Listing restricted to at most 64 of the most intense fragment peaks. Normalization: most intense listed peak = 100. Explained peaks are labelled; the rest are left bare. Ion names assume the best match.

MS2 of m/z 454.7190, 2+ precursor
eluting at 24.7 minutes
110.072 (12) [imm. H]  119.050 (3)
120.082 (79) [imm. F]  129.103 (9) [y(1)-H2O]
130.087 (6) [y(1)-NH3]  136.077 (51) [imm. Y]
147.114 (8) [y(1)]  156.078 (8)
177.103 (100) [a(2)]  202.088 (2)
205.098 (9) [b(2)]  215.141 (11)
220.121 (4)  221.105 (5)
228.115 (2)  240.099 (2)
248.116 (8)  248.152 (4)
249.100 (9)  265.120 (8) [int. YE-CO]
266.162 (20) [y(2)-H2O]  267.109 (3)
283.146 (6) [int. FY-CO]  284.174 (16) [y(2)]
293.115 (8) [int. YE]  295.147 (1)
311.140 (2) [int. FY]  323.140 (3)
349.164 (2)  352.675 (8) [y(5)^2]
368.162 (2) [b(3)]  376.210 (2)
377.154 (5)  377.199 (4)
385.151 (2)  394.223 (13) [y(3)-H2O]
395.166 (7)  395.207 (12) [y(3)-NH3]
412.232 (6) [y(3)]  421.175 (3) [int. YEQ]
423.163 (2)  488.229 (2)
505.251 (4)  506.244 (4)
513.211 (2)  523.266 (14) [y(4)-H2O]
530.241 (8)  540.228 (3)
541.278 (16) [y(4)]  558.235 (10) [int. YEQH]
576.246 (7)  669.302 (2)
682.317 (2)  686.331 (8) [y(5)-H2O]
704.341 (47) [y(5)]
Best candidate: GFYEQHK, probability 0.98
Modified residues: none
Cleavages seen: 5 of 6
Protein match: Serine-rich coiled-coil domain-containing protein 1 (CCSER1, Q9C0I3)
Residues: 395-401
Species: Homo sapiens
Precursor neutral mass: 907.423 Da

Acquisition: The biological material was derived from Homo sapiens. Fragmentation | HCD.